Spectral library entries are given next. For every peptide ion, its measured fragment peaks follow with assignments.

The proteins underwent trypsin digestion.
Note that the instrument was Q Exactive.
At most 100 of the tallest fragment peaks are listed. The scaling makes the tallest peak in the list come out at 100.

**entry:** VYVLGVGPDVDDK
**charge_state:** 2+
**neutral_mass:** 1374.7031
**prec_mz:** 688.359
m/z,RelativeIntensity,Annotation
100.7533,2,
101.0714,3,
102.0555,6,
104.0534,2,
105.4897,1,
110.0717,12,
113.7401,1,
114.0434,2,
114.0852,2,
116.0711,1,
120.0811,15,
129.1024,18,y1-H2O
130.0865,8,y1-NH3
133.0432,3,
136.0758,69,immonium Y
146.9095,1,
147.1129,11,y1
155.0817,1,int(GP)
155.7556,1,
157.0974,4,int(GV)
157.1336,2,
159.0917,2,
159.1131,7,
166.0865,2,
169.1336,2,
171.1130,3,int(LG)
173.1287,3,
175.1078,2,
175.1192,7,
183.1131,3,
185.0924,7,
185.1652,16,int(VL-CO)
187.1078,3,
197.1286,3,
198.4861,2,
198.5631,2,
201.1235,3,
203.1029,3,
211.1438,2,
213.1599,9,int(VL)
215.1393,2,
219.7055,2,
235.1441,76,a2
243.1466,2,
244.0929,2,
244.1087,2,
246.8700,2,
249.1599,3,
262.1400,8,y2
263.1390,100,b2
270.1078,6,int(GPD)
270.1813,9,int(VLG)
276.8907,1,
284.1604,2,
299.2336,2,
304.3293,4,
317.1860,3,
331.2017,2,
341.1818,6,
341.2540,2,
362.2074,23,b3
369.1768,3,int(VGPD)
377.1666,8,y3
381.2104,2,
404.6871,1,
416.2550,2,
419.2295,3,
427.1822,3,int(PDVD)
433.2446,6,int(YVLG)
476.2350,6,y4
484.2029,3,
487.2912,2,
504.3188,3,
514.8636,2,
516.7863,1,
542.2098,2,int(PDVDD)
599.2311,2,
628.3536,2,
671.8922,2,
672.6572,2,
714.3121,3,
720.3696,2,
727.3259,3,y7-H2O
743.4052,2,
744.4088,3,
745.3365,38,y7
765.4361,2,
814.4564,3,
829.3459,2,
844.4042,9,y8
852.5727,2,
884.4287,2,
901.4269,36,y9
928.4080,3,
981.4874,2,
1014.5105,25,y10
1075.4412,2,
1110.5160,2,
1113.5775,10,y11
1236.3817,2,
How sure: high

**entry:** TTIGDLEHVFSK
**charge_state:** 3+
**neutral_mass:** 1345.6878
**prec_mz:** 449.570
m/z,RelativeIntensity,Annotation
100.7582,1,
101.0714,5,
102.0555,5,immonium E
107.5478,1,
109.0763,2,
110.0697,2,
110.0717,23,immonium H
112.0761,20,
112.1125,2,
113.7475,2,
120.0811,17,immonium F
126.9495,1,
127.0503,5,
129.1024,23,y1-H2O
130.0652,1,
130.0864,100,y1-NH3
136.0757,1,
141.0659,5,
142.1227,2,
143.1180,9,int(IG-CO)
143.3347,1,
147.1129,18,y1
148.5685,2,
149.0234,2,
150.0267,6,
157.0972,31,
159.0762,6,
166.0862,6,
169.1336,2,
171.1129,16,int(IG)
172.3030,1,
173.0556,1,int(GD)
175.1079,55,a2
185.0921,13,b2-H2O
187.1442,45,int(TI-CO)
197.1285,7,int(TI-H2O)
199.1080,2,
199.1806,16,
201.1233,2,
203.1026,27,b2
209.1395,2,int(HV-CO)
210.0252,3,
215.1391,7,int(TI)
216.1346,7,y2-H2O
223.1079,1,
226.1549,8,
227.1753,6,
234.1448,20,y2
237.1344,7,int(HV)
238.1629,1,
239.1751,3,
243.1337,5,int(LE)
249.0982,2,int(EH-H2O)
251.0679,2,
251.2934,1,
252.0711,2,
258.1445,1,
267.1088,2,int(EH)
279.1700,9,
284.1967,5,
286.1397,15,int(IGD)
292.0254,1,
298.1760,2,b3-H2O
302.1495,5,
336.1916,4,
361.0252,1,
363.0228,4,
366.1771,6,int(EHV)
366.1928,2,
371.2288,2,
380.1923,4,int(LEH)
381.2129,17,y3
405.1689,1,
431.2095,5,
479.2606,2,int(LEHV)
480.2817,11,y4
484.8341,1,
516.2614,2,y9++
524.2462,2,
552.2416,10,
572.8040,1,y10++
599.3309,2,y5-H2O
617.3403,15,y5
623.3140,5,
637.3304,2,
641.6593,1,
651.3096,16,
661.3209,1,
665.3253,5,
728.3725,1,y6-H2O
746.3824,12,y6
764.3923,2,
798.3771,7,
846.3942,1,
859.4659,6,y7
885.4092,1,
974.4933,5,y8
1013.5019,2,y9-H2O
1031.5154,15,y9
1335.4325,1,
How sure: high